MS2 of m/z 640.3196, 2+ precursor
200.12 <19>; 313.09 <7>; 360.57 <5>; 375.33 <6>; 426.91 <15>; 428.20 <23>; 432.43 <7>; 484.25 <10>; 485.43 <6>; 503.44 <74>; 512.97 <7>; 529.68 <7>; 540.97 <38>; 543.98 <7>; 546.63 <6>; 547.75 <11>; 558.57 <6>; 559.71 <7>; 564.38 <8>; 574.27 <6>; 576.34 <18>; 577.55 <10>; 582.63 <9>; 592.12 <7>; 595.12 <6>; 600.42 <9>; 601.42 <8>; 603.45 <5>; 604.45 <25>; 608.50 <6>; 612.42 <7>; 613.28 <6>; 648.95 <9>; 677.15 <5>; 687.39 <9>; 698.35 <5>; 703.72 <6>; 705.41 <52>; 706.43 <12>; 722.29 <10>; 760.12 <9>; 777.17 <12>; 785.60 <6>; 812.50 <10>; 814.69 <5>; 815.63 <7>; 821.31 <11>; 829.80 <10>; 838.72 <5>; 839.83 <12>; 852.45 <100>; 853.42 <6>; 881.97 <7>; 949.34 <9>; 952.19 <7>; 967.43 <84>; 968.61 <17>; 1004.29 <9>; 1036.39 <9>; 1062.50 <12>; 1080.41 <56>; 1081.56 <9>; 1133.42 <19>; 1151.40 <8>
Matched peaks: 432.43: y3 +REK | 503.44: y4 +A | 705.41: y6 +SD | 852.45: y7 +F | 426.91: y7++ | 967.43: y8 +D | 484.25: y8++ | 1080.41: y9 +L | 540.97: y9++ | 1151.40: y10 +A | 576.34: y10++ | 200.12: b2 +[Carbamidomethyl]-AA | 313.09: b3 +L | 428.20: b4 +D | 777.17: b7 +FSD | 1004.29: b9 +AR | 1133.42: b10 +E | 687.39: y6-H2O | 949.34: y8-H2O | 1062.50: y9-H2O | 706.43: y6 M+1 | 853.42: y7 M+1 | 968.61: y8 M+1 | 1081.56: y9 M+1
ID: [Carbamidomethyl]-AALDFSDAREK - 0.85; alternatively something else - 0.15
Error: +3.3 ppm
Matched intensity: 67%
Bond coverage: 9 of 10

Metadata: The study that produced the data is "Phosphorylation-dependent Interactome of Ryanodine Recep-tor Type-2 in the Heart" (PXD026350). Sample species: Mus musculus. Sample conditions: material: heart ventricle lysate. Proteolysis: trypsin. Fragmentation by CID; spectra measured on LTQ Orbitrap Discovery. Fragment masses are of low resolution, good to about 0.5 m/z.